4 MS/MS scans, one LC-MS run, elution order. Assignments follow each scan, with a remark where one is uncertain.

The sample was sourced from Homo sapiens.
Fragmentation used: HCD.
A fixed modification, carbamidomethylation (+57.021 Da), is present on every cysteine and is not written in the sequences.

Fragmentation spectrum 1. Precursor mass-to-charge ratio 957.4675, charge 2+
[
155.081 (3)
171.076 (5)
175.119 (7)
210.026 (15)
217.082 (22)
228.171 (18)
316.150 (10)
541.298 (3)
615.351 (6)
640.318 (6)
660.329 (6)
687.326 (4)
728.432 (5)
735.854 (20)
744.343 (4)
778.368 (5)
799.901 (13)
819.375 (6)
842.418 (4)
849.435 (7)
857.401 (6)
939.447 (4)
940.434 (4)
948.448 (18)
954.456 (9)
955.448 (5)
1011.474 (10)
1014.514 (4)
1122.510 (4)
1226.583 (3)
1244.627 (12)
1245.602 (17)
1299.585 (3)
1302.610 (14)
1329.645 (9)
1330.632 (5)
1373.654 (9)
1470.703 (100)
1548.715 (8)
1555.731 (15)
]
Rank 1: SEVKPAGPTVEQQGEMAR (90%)
Chemical formula: C79H132N24O29S | Neutral mass: 1912.920 Da | Stretches of unproven order: S1-E2, G7-E11, Q12-A17
Interpreted peaks:
[
155.081 (3) int(GP)
171.076 (5) ?
175.119 (7) y1+
210.026 (15) ?
217.082 (22) b2+
228.171 (18) int(VK)
316.150 (10) b3+
541.298 (3) b5+
615.351 (6) ?
640.318 (6) ?
660.329 (6) ?
687.326 (4) y13++
728.432 (5) ?
735.854 (20) y14++
744.343 (4) ?
778.368 (5) ?
799.901 (13) y15++
819.375 (6) y7+
842.418 (4) ?
849.435 (7) y16++
857.401 (6) ?
939.447 (4) ?
940.434 (4) ?
948.448 (18) ?
954.456 (9) ?
955.448 (5) ?
1011.474 (10) ?
1014.514 (4) ?
1122.510 (4) ?
1226.583 (3) ?
1244.627 (12) ?
1245.602 (17) ?
1299.585 (3) ?
1302.610 (14) y12+
1329.645 (9) ?
1330.632 (5) ?
1373.654 (9) y13+
1470.703 (100) y14+
1548.715 (8) ?
1555.731 (15) ?
]

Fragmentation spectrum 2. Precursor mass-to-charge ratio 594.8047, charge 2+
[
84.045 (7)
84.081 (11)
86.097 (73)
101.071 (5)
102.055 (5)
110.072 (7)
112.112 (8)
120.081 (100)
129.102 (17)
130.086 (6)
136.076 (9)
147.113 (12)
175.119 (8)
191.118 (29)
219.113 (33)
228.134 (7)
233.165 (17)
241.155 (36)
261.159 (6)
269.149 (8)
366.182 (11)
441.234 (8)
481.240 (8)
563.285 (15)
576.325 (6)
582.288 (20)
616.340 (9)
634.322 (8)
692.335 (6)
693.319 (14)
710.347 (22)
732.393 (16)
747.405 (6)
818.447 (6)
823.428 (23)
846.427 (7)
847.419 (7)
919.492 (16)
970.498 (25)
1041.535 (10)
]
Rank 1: FAFLQTGNYK (99%)
Chemical formula: C57H81N13O15 | Neutral mass: 1187.595 Da | Stretches of unproven order: G7-Y9
Interpreted peaks:
[
84.045 (7) imm Q-NH3
84.081 (11) imm K-NH3
86.097 (73) imm L/I
101.071 (5) imm Q
102.055 (5) ?
110.072 (7) ?
112.112 (8) ?
120.081 (100) imm F
129.102 (17) y1-H2O+
130.086 (6) y1-NH3+
136.076 (9) imm Y
147.113 (12) y1+
175.119 (8) ?
191.118 (29) a2+
219.113 (33) b2+
228.134 (7) ?
233.165 (17) int(FL-CO)
241.155 (36) ?
261.159 (6) int(FL)
269.149 (8) ?
366.182 (11) b3+
441.234 (8) ?
481.240 (8) y4+
563.285 (15) ?
576.325 (6) ?
582.288 (20) y5+
616.340 (9) ?
634.322 (8) ?
692.335 (6) y6-H2O+
693.319 (14) y6-NH3+
710.347 (22) y6+
732.393 (16) ?
747.405 (6) ?
818.447 (6) ?
823.428 (23) y7+
846.427 (7) ?
847.419 (7) ?
919.492 (16) ?
970.498 (25) y8+
1041.535 (10) y9+
]

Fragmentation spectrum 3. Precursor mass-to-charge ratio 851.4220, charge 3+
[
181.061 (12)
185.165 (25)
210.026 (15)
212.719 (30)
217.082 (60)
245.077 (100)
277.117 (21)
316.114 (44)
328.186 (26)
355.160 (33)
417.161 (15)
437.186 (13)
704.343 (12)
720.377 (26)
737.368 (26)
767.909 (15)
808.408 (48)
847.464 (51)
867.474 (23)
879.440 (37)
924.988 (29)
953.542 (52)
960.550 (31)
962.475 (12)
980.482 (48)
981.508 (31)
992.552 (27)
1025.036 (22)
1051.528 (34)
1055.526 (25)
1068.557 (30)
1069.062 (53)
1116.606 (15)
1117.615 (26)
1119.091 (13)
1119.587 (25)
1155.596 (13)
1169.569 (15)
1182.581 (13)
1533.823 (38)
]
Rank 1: DEATSSLDSITEETILGAMKDVVK (90%)
Chemical formula: C107H182N26O43S | Neutral mass: 2551.244 Da | Stretches of unproven order: D1-E2, S9-I10, T11-I15, G17-K24
Interpreted peaks:
[
181.061 (12) ?
185.165 (25) ?
210.026 (15) ?
212.719 (30) ?
217.082 (60) a2+
245.077 (100) b2+
277.117 (21) ?
316.114 (44) b3+
328.186 (26) ?
355.160 (33) ?
417.161 (15) b4+
437.186 (13) ?
704.343 (12) ?
720.377 (26) ?
737.368 (26) ?
767.909 (15) ?
808.408 (48) ?
847.464 (51) y8+
867.474 (23) y16++
879.440 (37) ?
924.988 (29) y17++
953.542 (52) ?
960.550 (31) y9+
962.475 (12) ?
980.482 (48) ?
981.508 (31) y18++
992.552 (27) ?
1025.036 (22) y19++
1051.528 (34) ?
1055.526 (25) ?
1068.557 (30) y20++
1069.062 (53) y20++ 13C
1116.606 (15) ?
1117.615 (26) ?
1119.091 (13) y21++
1119.587 (25) y21++ 13C
1155.596 (13) ?
1169.569 (15) ?
1182.581 (13) ?
1533.823 (38) y14+
]

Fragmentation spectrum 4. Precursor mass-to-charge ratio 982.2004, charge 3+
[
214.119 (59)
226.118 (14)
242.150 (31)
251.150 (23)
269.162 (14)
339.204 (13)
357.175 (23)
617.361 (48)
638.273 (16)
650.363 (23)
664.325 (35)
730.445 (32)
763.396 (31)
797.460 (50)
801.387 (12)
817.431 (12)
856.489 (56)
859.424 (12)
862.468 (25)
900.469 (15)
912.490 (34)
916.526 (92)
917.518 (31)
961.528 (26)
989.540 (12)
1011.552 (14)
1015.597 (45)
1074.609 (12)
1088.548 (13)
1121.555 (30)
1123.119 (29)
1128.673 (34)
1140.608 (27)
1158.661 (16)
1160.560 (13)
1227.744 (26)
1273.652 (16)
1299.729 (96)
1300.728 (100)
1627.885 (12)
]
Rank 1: AAAMNGLAGPLHGLAN(+0.98)QEVLVWLTQLQK (60%) or AAAMNGLAGPLHGLANQ(+0.98)EVLVWLTQLQK (25%)
Neutral mass: 2943.579 Da
Interpreted peaks, assuming the first:
[
214.119 (59) b3+
226.118 (14) int(AGP)
242.150 (31) int(QL)
251.150 (23) int(LH)
269.162 (14) ?
339.204 (13) int(LAGP)
357.175 (23) int(QEV)
617.361 (48) y5+
638.273 (16) ?
650.363 (23) ?
664.325 (35) ?
730.445 (32) y6+
763.396 (31) ?
797.460 (50) ?
801.387 (12) ?
817.431 (12) ?
856.489 (56) ?
859.424 (12) b18++
862.468 (25) ?
900.469 (15) ?
912.490 (34) y16-NH3++
916.526 (92) y7+
917.518 (31) ?
961.528 (26) ?
989.540 (12) y17++
1011.552 (14) ?
1015.597 (45) y8+
1074.609 (12) ?
1088.548 (13) ?
1121.555 (30) ?
1123.119 (29) y20++
1128.673 (34) y9+
1140.608 (27) ?
1158.661 (16) ?
1160.560 (13) ?
1227.744 (26) y10+
1273.652 (16) ?
1299.729 (96) ?
1300.728 (100) y24++
1627.885 (12) ?
]